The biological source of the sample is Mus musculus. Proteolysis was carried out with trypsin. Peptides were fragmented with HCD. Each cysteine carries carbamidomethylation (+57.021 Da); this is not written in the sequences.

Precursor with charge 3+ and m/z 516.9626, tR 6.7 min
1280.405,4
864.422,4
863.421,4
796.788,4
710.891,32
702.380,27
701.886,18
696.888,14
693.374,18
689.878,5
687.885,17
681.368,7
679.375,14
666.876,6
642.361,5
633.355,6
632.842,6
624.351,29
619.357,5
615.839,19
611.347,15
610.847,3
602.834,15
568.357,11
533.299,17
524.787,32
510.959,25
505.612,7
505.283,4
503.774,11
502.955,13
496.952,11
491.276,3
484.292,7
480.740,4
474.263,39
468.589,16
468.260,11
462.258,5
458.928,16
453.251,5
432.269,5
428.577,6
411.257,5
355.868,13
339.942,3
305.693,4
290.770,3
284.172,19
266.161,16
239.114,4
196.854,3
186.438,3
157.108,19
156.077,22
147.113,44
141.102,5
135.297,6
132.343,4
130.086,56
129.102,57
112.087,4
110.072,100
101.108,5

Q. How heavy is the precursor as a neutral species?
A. 1547.866 Da, the result of (m/z minus 1.00728) times 3.

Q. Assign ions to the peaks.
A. y1+ = 147.113, y2+ = 284.172, y4+ = 484.292, y12++ = 696.888, b5++ = 305.693, b7++ = 432.269, b9++ = 533.299, b11++ = 633.355, b12++ = 701.886, y1-H2O+ = 129.102, y1-NH3+ = 130.086, y2-H2O+ = 266.161, y12-H2O++ = 687.885, b9-NH3++ = 524.787, b11-H2O++ = 624.351, b12-NH3++ = 693.374, p-H2O+++ = 510.959, int(TH) = 239.114, immonium K = 101.108, immonium H = 110.072, immonium R-NH3 = 112.087

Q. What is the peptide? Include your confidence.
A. RPTVRPRSDVTHK
ID confidence: 99%

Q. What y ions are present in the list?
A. y1, y2, y4 and y12.

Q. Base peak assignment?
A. m/z 110.072 represents immonium H, namely the immonium ion of histidine.

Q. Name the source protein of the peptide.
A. NADH dehydrogenase [ubiquinone] iron-sulfur protein 3, mitochondrial (Ndufs3, Q9DCT2), residues 43 to 55.

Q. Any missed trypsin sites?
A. The number of missed sites is 1: after R7.